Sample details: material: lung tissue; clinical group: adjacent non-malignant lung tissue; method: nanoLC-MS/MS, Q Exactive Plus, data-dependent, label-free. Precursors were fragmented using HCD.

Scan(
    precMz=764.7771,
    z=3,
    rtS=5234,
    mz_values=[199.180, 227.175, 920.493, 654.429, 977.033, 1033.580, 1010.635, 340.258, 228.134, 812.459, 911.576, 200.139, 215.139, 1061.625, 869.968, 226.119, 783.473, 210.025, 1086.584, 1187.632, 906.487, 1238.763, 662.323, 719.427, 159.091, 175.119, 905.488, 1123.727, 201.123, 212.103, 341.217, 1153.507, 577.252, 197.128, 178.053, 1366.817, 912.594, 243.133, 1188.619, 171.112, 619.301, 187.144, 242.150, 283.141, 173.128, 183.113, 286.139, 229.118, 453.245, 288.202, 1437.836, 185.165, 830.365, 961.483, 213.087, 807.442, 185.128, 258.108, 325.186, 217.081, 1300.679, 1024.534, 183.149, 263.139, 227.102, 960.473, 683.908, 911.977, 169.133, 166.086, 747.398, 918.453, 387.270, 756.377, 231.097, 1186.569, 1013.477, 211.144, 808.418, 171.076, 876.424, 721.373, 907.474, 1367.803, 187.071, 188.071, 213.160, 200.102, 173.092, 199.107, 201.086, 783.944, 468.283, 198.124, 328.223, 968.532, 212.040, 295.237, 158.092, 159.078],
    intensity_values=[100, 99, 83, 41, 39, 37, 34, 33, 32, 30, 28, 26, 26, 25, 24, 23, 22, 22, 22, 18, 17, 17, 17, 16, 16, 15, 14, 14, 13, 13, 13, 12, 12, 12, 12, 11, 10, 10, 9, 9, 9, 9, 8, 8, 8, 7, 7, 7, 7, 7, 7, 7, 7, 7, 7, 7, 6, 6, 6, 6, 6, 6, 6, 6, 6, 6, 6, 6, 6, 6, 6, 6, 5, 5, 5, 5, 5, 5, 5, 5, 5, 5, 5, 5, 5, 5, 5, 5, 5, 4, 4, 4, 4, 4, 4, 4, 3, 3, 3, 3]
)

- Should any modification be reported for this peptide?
  Modifications to report: none.

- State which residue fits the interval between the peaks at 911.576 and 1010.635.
  Delta = 99.059; match: valine (V) (residue mass 99.068).

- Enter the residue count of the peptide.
  Length: 21 residues.

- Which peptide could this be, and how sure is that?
  LILITDGEAQDIVKEPAVVLR (prob. 99%)

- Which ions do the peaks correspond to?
  y1-NH3 = 158.092, int GE-CO = 159.078, int AV = 171.112, int EA-CO = 173.092, y1 = 175.119, int IV-CO = 185.165, int GE = 187.071, int IT-CO = 187.144, int IT-H2O = 197.128, int EP-CO = 199.107, a2 = 199.180, int AQ = 200.102, int EA = 201.086, int DI-CO = 201.123, int IV = 213.160, int IT = 215.139, int TD = 217.081, int EP = 227.102, b2 = 227.175, int DI = 229.118, int GEA = 258.108, y2 = 288.202, int LIT = 328.223, b3 = 340.258, y3 = 387.270, y6 = 654.429, y12²⁺ = 683.908, y13²⁺ = 719.427, y7 = 783.473, y14²⁺ = 783.944, y15²⁺ = 812.459, y16²⁺ = 869.968, y8 = 911.576, y17-NH3²⁺ = 911.977, y17²⁺ = 920.493, y18-NH3²⁺ = 968.532, y18²⁺ = 977.033, y9 = 1010.635, y19²⁺ = 1033.580, y10 = 1123.727, y11 = 1238.763, y12 = 1366.817, y13 = 1437.836